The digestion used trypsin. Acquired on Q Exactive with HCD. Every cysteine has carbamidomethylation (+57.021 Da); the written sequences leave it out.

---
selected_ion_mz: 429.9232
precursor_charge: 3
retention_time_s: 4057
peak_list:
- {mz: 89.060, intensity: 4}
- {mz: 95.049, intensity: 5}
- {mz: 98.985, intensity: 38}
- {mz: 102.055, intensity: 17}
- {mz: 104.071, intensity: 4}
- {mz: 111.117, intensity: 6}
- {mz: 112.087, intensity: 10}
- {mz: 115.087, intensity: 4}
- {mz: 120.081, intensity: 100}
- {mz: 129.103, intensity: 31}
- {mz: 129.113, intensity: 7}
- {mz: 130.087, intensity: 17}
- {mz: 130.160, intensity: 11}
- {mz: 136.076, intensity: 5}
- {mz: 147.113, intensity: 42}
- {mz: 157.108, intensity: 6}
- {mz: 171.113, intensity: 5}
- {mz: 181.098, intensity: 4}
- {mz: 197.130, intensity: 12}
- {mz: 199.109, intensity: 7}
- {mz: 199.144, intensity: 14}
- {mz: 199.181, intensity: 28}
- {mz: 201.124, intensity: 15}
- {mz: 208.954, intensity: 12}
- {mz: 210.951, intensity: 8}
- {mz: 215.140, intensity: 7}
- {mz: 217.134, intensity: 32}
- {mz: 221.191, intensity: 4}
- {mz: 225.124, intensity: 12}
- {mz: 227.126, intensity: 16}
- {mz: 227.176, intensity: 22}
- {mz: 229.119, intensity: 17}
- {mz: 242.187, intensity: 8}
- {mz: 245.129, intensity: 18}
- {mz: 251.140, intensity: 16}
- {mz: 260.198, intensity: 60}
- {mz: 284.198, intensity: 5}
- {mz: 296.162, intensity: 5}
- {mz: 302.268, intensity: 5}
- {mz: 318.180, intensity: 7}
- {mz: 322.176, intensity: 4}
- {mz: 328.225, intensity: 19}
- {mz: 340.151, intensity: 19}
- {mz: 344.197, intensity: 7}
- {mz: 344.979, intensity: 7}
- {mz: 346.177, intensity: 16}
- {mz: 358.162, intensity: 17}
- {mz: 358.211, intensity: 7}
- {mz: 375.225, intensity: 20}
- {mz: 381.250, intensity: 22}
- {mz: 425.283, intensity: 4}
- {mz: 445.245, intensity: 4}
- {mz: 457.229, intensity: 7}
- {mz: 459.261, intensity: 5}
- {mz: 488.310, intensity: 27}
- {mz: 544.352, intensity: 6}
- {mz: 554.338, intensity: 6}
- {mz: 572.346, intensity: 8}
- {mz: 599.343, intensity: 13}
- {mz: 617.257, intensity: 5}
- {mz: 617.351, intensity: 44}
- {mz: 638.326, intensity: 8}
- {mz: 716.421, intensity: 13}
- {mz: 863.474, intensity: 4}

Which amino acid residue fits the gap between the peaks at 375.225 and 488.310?
A difference of 113.085 is observed; it matches leucine or isoleucine (L/I), residue mass 113.084.

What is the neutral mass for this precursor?
Computed: 1286.748 Da. Method: (m/z − 1.00728) × 3.

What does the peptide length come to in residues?
The peptide has 11 residues.

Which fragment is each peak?
147.113: y1 | 260.198: y2 | 375.225: y3 | 488.310: y4 | 617.351: y5 | 716.421: y6 | 227.176: b2 | 328.225: b3 | 572.346: b5 | 129.103: y1-H2O | 130.087: y1-NH3 | 242.187: y2-H2O | 599.343: y5-H2O | 554.338: b5-H2O | 199.181: a2 | 544.352: a5 | 171.113: int TP-CO | 181.098: int TP-H2O | 197.130: int IT-H2O | 199.109: int TP | 201.124: int VE-CO | 215.140: int IT | 217.134: int PF-CO | 229.119: int VE | 245.129: int PF | 340.151: int ELD-H2O | 344.197: int PFV | 346.177: int TPF | 358.162: int ELD | 445.245: int TPFV | 457.229: int VELD | 459.261: int ITPF | 102.055: immonium E | 120.081: immonium F

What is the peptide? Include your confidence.
LITPFVELDIK, probability 99%

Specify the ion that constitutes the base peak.
Peak at m/z 120.081, assigned immonium F: the immonium ion of phenylalanine.

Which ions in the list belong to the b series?
b2, b3 and b5.

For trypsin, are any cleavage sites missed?
There are none.

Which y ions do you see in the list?
y1, y2, y3, y4, y5 and y6.